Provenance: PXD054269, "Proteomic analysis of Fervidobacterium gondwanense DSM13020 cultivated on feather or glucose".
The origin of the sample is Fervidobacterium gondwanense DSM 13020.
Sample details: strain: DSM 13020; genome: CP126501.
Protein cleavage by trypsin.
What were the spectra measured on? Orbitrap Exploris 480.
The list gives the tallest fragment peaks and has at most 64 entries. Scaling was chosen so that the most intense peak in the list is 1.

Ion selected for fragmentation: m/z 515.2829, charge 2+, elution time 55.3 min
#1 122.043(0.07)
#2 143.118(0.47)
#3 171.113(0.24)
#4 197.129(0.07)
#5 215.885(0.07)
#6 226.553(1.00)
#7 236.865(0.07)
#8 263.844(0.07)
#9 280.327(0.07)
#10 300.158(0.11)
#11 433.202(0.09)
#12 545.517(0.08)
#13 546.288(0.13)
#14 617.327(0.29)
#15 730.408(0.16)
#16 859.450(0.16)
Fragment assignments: y3 at 433.20, y4 at 546.29, y5 at 617.33, y6 at 730.41, y7 at 859.45, b2 at 171.11, b3 at 300.16, a2 at 143.12
Leading candidate: GIELALEER
Estimated probability: 99%
Matched intensity: 52% | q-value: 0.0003 | Source protein: Amino acid/amide ABC transporter substrate-binding protein, HAAT family (SAMN02745226_01630, A0A1M7T6Y7) | Taxon: Fervidobacterium gondwanense | Observed mass: 1028.551 Da | Order not fixed by the main ion series: G1-I2, E7-R9